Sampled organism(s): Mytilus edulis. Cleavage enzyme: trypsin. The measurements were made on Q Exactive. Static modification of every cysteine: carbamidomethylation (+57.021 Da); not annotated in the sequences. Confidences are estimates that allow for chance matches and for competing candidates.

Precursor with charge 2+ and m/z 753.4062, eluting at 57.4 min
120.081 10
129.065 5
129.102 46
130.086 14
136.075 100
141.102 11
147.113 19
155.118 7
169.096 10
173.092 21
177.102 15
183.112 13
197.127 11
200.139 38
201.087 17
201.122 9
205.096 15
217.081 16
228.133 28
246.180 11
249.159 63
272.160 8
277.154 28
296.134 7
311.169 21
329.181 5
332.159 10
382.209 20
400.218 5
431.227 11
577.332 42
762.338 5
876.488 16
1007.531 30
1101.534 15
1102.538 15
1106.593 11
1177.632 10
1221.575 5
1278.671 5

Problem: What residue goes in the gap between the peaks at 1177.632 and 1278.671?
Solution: The observed gap, 101.039, agrees with the residue mass of threonine (T), 101.048.

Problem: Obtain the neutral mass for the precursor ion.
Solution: From (m/z − 1.00728) × 2 we get 1504.798 Da.

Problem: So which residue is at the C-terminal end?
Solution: Lysine (K).

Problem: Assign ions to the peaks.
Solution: [(147.113, "y1 +K"), (246.180, "y2 +V"), (577.332, "y5 +PAY"), (876.488, "y8 +NGK"), (1007.531, "y9 +M"), (1106.593, "y10 +V"), (1177.632, "y11 +A"), (1278.671, "y12 +T"), (228.133, "b2 +NL"), (329.181, "b3 +T"), (400.218, "b4 +A"), (129.102, "y1-18"), (130.086, "y1-17"), (311.169, "b3-18"), (382.209, "b4-18"), (200.139, "a2"), (141.102, "internal PA-28"), (169.096, "internal PA"), (173.092, "internal TA"), (272.160, "internal TAV"), (332.159, "internal PAY"), (431.227, "internal PAYV"), (136.075, "imm. Y")]

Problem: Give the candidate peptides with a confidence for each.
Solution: NLTAVMNGKPAYVK
How sure: 90%

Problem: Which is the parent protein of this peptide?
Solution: SQOR (MEDL_41489, A0A8S3T3V0), residues 362 to 375.

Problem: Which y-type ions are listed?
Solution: y1, y2, y5, y8, y9, y10, y11 and y12.